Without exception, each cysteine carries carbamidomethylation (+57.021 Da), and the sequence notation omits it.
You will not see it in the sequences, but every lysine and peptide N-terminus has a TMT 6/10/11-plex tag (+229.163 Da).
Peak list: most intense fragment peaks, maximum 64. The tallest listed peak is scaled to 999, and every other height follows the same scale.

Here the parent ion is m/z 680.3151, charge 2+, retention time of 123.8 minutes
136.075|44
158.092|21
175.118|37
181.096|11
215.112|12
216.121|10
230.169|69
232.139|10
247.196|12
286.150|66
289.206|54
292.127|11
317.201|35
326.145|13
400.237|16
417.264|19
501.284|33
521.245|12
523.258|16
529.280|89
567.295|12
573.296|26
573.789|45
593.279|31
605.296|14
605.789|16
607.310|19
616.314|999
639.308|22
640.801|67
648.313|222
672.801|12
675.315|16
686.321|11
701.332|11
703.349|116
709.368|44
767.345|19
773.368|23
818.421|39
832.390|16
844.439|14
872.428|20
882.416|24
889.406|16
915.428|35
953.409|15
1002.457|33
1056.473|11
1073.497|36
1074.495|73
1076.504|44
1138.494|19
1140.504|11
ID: SM[Oxidation]EPM[Oxidation]YQGR
Conf.: strong
Mods: oxidation on M2 and oxidation on M5; Monoisotopic mass: 1358.6162 Da; Precursor mass error: -0.4 ppm; Matched intensity: 30%; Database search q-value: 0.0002; Stretches of unproven order: M2-E3, P4-M5, Y6-Q7
Explained peaks: p-CH4SO²⁺ at 648.313, y6-CH4SO at 703.349, b3-CH4SO at 529.280, whole tag at 230.169, a1 at 289.206, immonium Y at 136.075, y1 at 175.118, b1 at 317.201, b3 at 593.279, b5-CH4SO at 773.368, y1-NH3 at 158.092, y6 at 767.345, b2-CH4SO at 400.237, y4 at 523.258, y7-CH4SO at 832.390, y2-NH3 at 215.112, y2 at 232.139

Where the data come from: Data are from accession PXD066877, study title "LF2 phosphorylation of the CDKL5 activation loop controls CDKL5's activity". The origin of the sample is Chlamydomonas reinhardtii. Digestion enzyme: trypsin. Ion dissociation was performed by HCD.